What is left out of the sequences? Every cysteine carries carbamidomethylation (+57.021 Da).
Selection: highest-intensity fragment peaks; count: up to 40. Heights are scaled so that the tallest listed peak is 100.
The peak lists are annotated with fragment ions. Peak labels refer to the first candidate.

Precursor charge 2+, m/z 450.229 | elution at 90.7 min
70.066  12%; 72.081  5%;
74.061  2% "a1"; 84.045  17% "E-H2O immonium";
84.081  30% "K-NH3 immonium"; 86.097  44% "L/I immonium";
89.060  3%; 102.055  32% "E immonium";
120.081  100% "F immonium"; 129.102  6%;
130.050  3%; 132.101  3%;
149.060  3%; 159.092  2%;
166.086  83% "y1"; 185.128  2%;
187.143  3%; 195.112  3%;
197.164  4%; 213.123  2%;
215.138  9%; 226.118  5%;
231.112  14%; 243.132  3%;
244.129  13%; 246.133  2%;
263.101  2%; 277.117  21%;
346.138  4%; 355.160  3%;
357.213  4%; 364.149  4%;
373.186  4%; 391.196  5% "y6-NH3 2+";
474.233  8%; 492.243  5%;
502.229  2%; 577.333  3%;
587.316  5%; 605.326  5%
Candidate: TDEKLFF
Probability: 0.60
Competing matches: another sequence or form (confidence 0.40)
Measured neutral mass: 898.443 Da

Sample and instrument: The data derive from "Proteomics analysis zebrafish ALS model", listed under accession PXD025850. Sample source (organism): Danio rerio. Sample conditions: material: whole larvae; time: 6 days post fertilization. Protein cleavage by trypsin. The experiment used Q Exactive as its mass spectrometer.